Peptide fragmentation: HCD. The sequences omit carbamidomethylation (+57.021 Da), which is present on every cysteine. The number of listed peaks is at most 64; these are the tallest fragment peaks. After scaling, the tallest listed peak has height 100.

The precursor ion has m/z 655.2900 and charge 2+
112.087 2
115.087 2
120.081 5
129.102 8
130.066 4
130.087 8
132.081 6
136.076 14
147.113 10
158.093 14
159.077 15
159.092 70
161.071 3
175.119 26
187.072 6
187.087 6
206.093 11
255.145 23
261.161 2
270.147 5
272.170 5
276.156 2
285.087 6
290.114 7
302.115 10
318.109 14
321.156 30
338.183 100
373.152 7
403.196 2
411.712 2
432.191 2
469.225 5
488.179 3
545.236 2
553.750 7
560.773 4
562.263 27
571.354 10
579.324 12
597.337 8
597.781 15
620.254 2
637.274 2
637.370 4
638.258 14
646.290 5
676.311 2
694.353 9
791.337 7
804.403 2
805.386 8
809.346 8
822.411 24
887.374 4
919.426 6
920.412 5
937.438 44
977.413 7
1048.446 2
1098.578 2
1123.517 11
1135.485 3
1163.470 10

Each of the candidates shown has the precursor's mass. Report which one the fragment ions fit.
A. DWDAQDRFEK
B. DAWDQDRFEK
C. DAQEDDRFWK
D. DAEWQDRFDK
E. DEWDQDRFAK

Option B. b and y ion matches: 11 for A, 16 for B, 7 for C, 7 for D and 3 for E.

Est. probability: 90%
What each peak is:
- 159.092: imm. W
- 937.438: y7+
- 562.263: y8++
- 822.411: y6+
- 159.077: a2+
- 597.781: y9++
- 579.324: y4+
- 1123.517: y8+
- 1163.470: b9+
- 147.113: y1+
- 302.115: internal WD
- 694.353: y5+
- 130.087: y1-NH3+
- 805.386: y6-NH3+
- 129.102: y1-H2O+
- 553.750: y8-NH3++
- 373.152: b3+
- 919.426: y7-H2O+
- 187.072: b2+
- 120.081: imm. F
- 646.290: precursor-H2O++
- 469.225: y7++
- 920.412: y7-NH3+
- 887.374: b7+
- 1135.485: a9+
- 488.179: b4+
- 804.403: y6-H2O+
- 411.712: y6++
- 112.087: imm. R-NH3
- 403.196: y6-NH3++
- 276.156: y2+